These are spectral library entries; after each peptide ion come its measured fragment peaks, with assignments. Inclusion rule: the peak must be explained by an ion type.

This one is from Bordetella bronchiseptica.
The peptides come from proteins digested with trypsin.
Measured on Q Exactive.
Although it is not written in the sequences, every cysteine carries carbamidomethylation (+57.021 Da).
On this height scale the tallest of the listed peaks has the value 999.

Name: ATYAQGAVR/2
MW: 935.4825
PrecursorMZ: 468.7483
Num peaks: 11
101.072 143 Imm-Q
136.076 999 Imm-Y
145.097 205 a2
155.082 104 b2-H2O
158.093 93 y1-NH3
171.112 122 internal AV
175.119 282 y1
402.245 241 y4
530.306 186 y5
601.342 341 y6
764.409 292 y7
Chance of being right: 99%

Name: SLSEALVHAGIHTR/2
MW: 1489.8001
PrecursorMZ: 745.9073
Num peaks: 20
102.055 163 Imm-E
110.072 999 Imm-H
173.129 665 a2
175.119 318 y1
201.124 452 b2
217.082 241 internal SE
251.150 131 internal IH
288.119 371 internal SEA
288.155 137 b3
399.188 116 b4-H2O
413.225 111 y3
470.225 227 b5-H2O
488.234 188 b5
583.329 316 y5
654.369 501 y6
791.428 929 y7
890.497 496 y8
1003.583 237 y9
1074.622 176 y10
1290.691 136 y12
Chance of being right: 99%

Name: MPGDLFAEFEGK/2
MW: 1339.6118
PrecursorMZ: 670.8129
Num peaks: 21
104.053 947 Imm-M
120.081 503 Imm-F
129.103 274 y1-H2O
147.113 135 y1
186.123 132 y2-H2O
201.106 125 a2
204.134 651 y2
270.109 999 internal PGD
315.166 206 y3-H2O
333.176 163 y3
348.155 146 internal FAE
383.191 245 internal PGDL
480.246 292 y4
605.293 142 y11^2+
609.287 166 y5
680.326 359 y6
827.390 305 y7
940.478 140 y8
1055.510 129 y9
1112.525 319 y10
1209.585 156 y11
Chance of being right: 99%